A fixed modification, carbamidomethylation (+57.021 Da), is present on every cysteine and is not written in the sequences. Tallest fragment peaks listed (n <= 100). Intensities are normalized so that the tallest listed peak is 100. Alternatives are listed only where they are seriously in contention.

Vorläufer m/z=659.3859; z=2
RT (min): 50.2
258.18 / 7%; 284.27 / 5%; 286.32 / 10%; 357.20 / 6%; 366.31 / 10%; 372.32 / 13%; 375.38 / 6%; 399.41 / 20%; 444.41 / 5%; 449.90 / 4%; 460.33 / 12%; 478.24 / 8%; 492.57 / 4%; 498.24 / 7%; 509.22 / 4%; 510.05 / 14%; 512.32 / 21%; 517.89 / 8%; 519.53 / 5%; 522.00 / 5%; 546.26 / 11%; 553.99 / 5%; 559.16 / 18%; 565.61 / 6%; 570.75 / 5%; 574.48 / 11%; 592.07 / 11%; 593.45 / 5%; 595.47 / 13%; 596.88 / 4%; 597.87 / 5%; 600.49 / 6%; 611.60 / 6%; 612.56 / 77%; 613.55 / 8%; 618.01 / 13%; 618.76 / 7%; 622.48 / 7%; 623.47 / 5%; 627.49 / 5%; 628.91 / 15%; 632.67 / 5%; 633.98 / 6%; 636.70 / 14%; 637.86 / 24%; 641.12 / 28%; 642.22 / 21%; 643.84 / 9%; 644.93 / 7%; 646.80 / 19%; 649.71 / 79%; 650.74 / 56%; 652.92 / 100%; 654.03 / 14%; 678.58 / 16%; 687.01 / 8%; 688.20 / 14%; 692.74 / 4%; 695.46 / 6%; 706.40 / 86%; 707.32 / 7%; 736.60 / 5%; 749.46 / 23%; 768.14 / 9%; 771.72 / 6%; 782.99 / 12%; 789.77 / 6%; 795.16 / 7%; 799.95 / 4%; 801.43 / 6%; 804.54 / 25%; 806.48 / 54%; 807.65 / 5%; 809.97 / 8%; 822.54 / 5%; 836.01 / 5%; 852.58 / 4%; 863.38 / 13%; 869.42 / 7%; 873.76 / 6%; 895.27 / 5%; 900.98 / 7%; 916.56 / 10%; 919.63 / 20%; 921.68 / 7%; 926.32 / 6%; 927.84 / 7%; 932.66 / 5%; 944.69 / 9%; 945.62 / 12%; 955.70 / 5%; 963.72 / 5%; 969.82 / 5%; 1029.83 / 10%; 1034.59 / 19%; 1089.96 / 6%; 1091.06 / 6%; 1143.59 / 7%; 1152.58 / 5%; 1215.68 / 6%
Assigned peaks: 612.56 -> y(5), 749.46 -> y(6) +H, 806.48 -> y(7) +G, 919.63 -> y(8) +L, 460.33 -> y(8)^2, 1034.59 -> y(9) +D, 574.48 -> y(10)^2 +L, 284.27 -> b(3) +GLL, 512.32 -> b(5) +DL, 706.40 -> b(7) +GH, 916.56 -> b(9) +PL, 1143.59 -> b(11) +LN, 595.47 -> y(5)-NH3, 613.55 -> y(5) M+1, 707.32 -> b(7) M+1, 807.65 -> y(7) M+1
Matches:
#1 GLLDLGHPLLNR - near certain
Modifications: none | Theoretical neutral mass: 1316.7565 Da | Precursor mass error: +0.6 ppm | Share of listed intensity explained: 29% | Bond coverage: 8 of 11 | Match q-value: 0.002

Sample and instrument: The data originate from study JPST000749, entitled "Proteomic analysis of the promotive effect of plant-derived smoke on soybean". Experimental condition: organism: Glycine max (soybean). Protein cleavage by trypsin. Tandem mass spectra were obtained on LTQ Orbitrap. Fragment masses are of low resolution, good to about 0.5 m/z.